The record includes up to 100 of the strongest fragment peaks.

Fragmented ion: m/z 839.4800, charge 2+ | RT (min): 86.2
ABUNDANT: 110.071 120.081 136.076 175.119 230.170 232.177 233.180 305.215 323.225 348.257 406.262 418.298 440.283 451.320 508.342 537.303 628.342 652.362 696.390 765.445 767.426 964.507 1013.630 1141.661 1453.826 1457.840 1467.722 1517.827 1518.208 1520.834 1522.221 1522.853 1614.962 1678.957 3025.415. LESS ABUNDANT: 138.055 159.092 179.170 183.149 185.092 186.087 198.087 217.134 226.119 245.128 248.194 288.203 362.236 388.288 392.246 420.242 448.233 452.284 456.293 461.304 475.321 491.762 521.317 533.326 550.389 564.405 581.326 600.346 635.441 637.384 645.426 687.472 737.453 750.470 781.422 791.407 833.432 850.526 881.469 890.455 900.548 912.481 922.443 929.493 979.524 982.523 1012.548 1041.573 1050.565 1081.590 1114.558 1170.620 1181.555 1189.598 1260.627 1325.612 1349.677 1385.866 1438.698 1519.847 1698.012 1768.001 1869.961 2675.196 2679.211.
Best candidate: [TMTpro]-FEAIM[Oxidation]MALK[TMTpro] - 0.85 or none of these - 0.15
PTMs: a TMTpro tag on the N-terminus, oxidation on M5 and a TMTpro tag on K9
Calculated monoisotopic mass: 1676.9491 Da
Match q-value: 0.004
Protein match: Potassium channel tetramerization domain containing 4 (Kctd4, D3ZXL9)
Taxon: Rattus norvegicus
Order not shown by the fragments: none
Ion assignments: 451.320 y1, 564.405 y2, 635.441 y3, 452.284 b1, 581.326 b2, 652.362 b3, 765.445 b4, 912.481 b5, 1114.558 b7, 979.524 b6-CH4SO, 1050.565 b7-CH4SO, 737.453 a4, 120.081 immonium F, 305.215 whole tag
Probable second peptide in the scan: [TMTpro]-TMPFFLEGK[TMTpro] [z=2] - 508.342 y2, 537.303 b2, 637.384 y3, 750.470 y4, 781.422 b4, 1041.573 b6, 1141.661 y7, 1170.620 b7

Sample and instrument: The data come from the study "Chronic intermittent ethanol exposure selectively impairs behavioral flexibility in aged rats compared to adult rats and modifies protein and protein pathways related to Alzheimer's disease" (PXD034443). This one is from Rattus norvegicus. Recorded for this sample: material: hippocampus; time: aged (70 weeks old at start); tmt mix: ethanol gavage and water gavage rats; fraction: 5. Proteolysis was carried out with trypsin. Spectra from Q Exactive HF.